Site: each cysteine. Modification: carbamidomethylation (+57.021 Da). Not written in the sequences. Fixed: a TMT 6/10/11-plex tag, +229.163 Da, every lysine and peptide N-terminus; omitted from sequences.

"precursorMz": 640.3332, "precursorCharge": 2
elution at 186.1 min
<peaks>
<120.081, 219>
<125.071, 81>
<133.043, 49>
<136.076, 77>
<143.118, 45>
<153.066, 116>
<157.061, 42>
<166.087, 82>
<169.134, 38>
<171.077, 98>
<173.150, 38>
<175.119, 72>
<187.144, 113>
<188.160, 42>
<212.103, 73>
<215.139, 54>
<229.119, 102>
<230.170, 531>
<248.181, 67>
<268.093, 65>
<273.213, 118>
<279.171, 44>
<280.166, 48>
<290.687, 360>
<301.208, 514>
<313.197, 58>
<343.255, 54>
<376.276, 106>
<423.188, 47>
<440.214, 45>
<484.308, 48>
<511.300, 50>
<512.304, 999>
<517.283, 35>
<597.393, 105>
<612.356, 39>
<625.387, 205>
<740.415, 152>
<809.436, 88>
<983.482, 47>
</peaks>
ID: APNIDCTLF, probability 99%
Modifications: only the fixed ones
Mass error: +2.9 ppm
Share of listed intensity explained: 68%
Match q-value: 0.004
Peptide ends: one end was not made by the enzyme
Residues whose order the peaks leave open: P2-N3, C6-T7
Fragment annotation:
y1+ +F: 166.087
y2+ +L: 279.171
b1+ +A: 301.208
b3+ +PN: 512.304
b4+ +I: 625.387
b5+ +D: 740.415
b7-H2O+: 983.482
a1+: 273.213
a3+: 484.308
a4+: 597.393
int(TL-CO): 187.144
int(PN): 212.103
int(TL): 215.139
int(ID): 229.119
int(PNID): 440.214
immonium F: 120.081
immonium C(cam): 133.043
intact tag: 230.170

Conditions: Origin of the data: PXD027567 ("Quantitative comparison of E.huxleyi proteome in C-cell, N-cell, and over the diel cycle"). Biological source: Emiliania huxleyi. The enzyme used for digestion was trypsin. These are HCD spectra acquired on Q Exactive HF.